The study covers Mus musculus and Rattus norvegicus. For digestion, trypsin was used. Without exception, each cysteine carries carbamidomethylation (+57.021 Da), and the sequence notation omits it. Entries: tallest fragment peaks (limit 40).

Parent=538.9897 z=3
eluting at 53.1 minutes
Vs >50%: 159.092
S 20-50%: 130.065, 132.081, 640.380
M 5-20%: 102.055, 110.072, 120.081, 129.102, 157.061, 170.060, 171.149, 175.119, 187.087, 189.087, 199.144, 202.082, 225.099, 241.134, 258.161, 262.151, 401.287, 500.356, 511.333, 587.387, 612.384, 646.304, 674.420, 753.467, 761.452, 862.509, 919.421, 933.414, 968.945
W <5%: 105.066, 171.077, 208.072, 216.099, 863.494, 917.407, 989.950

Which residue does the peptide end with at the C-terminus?
R (arginine).

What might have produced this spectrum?
1. RLVAAELTSSSVLIR - confident, 99%

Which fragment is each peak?
| m/z | ion |
|---|---|
| 175.119 | y1 |
| 401.287 | y3 |
| 500.356 | y4 |
| 587.387 | y5 |
| 674.420 | y6 |
| 761.452 | y7 |
| 511.333 | b5 |
| 640.380 | b6 |
| 753.467 | b7 |
| 612.384 | a6 |
| 102.055 | imm. E |

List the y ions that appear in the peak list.
y1, y3, y4, y5, y6 and y7.

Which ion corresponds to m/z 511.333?
Ion b5 is the peak at m/z 511.333: the first 5 residues (RLVAA), charge 1+.

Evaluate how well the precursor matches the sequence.
Since the calculated m/z is 538.9894, the error works out to +0.5 ppm.